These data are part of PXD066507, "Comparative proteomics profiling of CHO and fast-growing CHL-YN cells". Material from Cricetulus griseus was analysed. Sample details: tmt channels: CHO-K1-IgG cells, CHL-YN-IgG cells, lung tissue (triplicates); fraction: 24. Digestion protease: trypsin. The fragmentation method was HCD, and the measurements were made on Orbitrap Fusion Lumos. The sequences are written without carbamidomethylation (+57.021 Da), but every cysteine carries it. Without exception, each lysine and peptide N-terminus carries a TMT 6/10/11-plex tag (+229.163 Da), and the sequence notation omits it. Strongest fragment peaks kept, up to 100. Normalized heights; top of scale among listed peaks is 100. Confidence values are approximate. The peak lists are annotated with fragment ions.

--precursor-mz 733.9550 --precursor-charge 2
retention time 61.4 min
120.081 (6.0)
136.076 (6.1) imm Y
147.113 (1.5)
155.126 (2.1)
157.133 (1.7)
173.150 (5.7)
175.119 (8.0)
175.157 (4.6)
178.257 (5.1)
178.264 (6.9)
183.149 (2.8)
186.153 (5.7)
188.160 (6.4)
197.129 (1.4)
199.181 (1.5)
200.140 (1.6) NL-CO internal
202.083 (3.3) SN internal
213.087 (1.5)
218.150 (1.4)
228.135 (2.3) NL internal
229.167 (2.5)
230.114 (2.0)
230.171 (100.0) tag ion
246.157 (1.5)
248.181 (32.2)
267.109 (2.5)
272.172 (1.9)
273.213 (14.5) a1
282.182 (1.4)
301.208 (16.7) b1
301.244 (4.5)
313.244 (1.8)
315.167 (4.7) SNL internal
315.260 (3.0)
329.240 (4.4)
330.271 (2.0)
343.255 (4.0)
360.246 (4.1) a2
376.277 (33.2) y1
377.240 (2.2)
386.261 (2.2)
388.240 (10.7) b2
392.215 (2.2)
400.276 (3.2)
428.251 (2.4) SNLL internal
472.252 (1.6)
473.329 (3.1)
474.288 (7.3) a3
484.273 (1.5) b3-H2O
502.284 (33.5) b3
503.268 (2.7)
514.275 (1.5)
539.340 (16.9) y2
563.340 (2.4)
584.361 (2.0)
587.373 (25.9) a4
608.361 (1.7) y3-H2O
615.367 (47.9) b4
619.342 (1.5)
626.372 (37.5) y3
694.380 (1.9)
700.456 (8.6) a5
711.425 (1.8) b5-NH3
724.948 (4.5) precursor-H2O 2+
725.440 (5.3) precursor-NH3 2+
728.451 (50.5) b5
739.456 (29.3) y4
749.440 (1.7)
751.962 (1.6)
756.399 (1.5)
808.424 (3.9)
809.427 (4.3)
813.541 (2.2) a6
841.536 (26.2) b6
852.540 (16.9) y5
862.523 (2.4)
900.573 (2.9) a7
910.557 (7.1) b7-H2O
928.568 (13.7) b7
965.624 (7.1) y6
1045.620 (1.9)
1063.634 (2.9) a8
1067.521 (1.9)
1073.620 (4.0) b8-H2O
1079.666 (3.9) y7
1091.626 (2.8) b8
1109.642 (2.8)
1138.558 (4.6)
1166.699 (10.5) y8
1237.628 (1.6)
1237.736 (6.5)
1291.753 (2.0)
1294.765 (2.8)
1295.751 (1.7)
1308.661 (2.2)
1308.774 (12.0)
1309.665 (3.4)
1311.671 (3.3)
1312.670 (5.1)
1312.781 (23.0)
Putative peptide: ASNLLLSYK - 99%
Molecular formula: C62[13C]8H117N13[15N]2O18
Error: +3.0 ppm
Bond coverage: 8 of 8
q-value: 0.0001
Neutral mass: 1465.895 Da